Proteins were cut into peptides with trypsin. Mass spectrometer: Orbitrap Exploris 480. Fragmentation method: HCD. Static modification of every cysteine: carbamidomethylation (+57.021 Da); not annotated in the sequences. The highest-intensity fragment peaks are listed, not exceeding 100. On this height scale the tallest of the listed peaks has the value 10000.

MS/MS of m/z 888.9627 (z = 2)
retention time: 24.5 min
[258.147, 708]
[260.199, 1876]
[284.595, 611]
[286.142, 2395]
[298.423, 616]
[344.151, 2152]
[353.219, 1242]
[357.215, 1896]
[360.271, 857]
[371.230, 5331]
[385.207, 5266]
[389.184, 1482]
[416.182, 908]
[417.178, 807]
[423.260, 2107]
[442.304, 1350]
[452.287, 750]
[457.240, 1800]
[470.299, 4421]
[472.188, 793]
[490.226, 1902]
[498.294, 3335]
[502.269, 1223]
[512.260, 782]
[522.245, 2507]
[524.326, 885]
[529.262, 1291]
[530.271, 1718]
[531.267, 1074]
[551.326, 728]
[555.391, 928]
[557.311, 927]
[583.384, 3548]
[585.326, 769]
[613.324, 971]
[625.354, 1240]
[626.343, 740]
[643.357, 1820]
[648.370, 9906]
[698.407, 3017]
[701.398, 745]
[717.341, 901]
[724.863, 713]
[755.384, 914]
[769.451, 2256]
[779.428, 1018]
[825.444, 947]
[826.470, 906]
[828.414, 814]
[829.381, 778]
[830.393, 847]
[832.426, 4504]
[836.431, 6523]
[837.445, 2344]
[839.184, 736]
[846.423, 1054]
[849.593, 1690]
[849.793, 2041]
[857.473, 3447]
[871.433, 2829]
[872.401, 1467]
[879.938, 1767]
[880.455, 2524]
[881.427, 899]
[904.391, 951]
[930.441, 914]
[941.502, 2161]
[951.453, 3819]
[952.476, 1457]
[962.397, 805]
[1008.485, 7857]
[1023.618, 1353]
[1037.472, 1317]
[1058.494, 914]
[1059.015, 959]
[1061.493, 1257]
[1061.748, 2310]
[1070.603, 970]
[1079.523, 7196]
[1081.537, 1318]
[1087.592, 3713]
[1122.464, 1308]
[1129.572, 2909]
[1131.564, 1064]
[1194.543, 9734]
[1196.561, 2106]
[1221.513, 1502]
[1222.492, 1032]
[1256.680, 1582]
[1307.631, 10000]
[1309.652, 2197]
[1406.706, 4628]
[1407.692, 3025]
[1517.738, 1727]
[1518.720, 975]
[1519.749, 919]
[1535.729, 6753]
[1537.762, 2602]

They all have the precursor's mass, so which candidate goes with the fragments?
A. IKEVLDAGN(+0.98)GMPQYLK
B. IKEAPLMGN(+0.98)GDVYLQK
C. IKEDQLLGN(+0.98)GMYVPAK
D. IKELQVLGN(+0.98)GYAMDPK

IKEVLDAGN(+0.98)GMPQYLK, option A.

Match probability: 99%
Interpreted peaks:
260.20: y2
423.26: y3
551.33: y4
648.37: y5
836.43: y7
951.45: y8
1008.49: y9
1079.52: y10
1194.54: y11
1307.63: y12
1406.71: y13
1535.73: y14
832.43: y15 2+
371.23: b3
470.30: b4
583.38: b5
698.41: b6
769.45: b7
826.47: b8
941.50: b9
1129.57: b11
1517.74: b14
1518.72: y14-NH3
353.22: b3-H2O
452.29: b4-H2O
442.30: a4
555.39: a5
880.46: prec-NH3 2+
258.15: int. KE
357.22: int. KEV
389.18: int. PQY
502.27: int. PQYL